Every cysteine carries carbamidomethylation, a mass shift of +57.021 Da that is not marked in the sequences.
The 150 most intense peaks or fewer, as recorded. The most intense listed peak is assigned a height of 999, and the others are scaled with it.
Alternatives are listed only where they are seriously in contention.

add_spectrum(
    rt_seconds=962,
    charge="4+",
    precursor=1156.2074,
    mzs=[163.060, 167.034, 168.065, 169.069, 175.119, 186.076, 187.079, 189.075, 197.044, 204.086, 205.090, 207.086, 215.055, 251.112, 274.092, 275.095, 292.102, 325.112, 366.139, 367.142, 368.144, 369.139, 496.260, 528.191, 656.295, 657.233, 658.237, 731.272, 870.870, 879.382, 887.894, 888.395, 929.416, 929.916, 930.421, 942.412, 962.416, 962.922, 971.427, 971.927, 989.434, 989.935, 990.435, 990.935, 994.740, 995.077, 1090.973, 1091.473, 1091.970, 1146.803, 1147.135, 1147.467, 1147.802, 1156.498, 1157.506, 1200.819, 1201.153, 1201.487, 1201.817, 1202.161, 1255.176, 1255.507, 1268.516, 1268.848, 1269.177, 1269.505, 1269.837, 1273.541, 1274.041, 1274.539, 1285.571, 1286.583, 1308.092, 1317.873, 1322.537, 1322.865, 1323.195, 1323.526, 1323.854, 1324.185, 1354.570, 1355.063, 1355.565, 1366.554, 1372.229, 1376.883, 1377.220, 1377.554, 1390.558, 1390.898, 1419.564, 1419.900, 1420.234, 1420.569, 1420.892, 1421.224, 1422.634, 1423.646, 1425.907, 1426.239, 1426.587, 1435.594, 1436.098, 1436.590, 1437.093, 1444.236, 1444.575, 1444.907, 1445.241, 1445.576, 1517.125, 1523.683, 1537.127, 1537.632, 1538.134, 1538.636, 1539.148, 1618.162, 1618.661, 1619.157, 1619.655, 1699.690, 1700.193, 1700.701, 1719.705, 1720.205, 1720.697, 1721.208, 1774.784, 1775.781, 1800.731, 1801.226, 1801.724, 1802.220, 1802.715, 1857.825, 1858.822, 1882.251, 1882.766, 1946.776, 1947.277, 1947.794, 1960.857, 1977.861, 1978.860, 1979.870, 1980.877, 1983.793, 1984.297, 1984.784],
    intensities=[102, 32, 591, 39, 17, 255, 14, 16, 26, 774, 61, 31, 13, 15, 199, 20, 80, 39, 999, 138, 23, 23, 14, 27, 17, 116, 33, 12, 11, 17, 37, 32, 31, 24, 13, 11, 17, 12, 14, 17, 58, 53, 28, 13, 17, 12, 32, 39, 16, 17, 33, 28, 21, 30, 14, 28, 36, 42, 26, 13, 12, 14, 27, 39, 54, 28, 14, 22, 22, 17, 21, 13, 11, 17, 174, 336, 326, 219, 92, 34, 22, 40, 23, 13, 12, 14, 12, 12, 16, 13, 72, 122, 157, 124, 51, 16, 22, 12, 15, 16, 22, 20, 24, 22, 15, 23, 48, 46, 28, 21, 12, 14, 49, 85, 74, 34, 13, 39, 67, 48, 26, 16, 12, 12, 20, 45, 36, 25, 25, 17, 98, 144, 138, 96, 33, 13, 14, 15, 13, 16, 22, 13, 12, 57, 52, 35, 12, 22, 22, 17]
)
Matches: {"N(+2847.02)HTHGACLVECPSHR": "90%"}
Error: +0.2 ppm
Explained intensity: 47%
Backbone bonds with an ion: 6 of 14
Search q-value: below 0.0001
Precursor neutral mass: 4620.800 Da
Annotated peaks:
oxonium HexNAc-2H2O	168.065
oxonium HexNAc-2H2O iso1	169.069
y1	175.119
oxonium HexNAc-H2O	186.076
oxonium HexNAc-H2O iso1	187.079
oxonium HexNAc	204.086
oxonium HexNAc iso1	205.090
oxonium NeuAc-H2O	274.092
oxonium NeuAc-H2O iso1	275.095
oxonium NeuAc	292.102
oxonium HexHexNAc	366.139
oxonium HexHexNAc iso1	367.142
oxonium HexHexNAc iso2	368.144
y4	496.260
oxonium Hex2HexNAc	528.191
y5	656.295
oxonium HexHexNAcNeuAc	657.233
oxonium HexHexNAcNeuAc iso1	658.237
Y0(2+)	887.894
Y0(2+) iso1	888.395
Y1(2+)	989.434
Y1(2+) iso1	989.935
Y1(2+) iso2	990.435
Y1(2+) iso3	990.935
Y2(2+)	1090.973
Y2(2+) iso1	1091.473
Y2(2+) iso2	1091.970
y11	1285.571
y11 iso1	1286.583
y12	1422.634
y12 iso1	1423.646
y13	1523.683
Y0	1774.784
Y0 iso1	1775.781
Y1	1977.861
Y1 iso1	1978.860
Y1 iso2	1979.870
Y1 iso3	1980.877

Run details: The sample was digested using trypsin. Method used for fragmentation: HCD.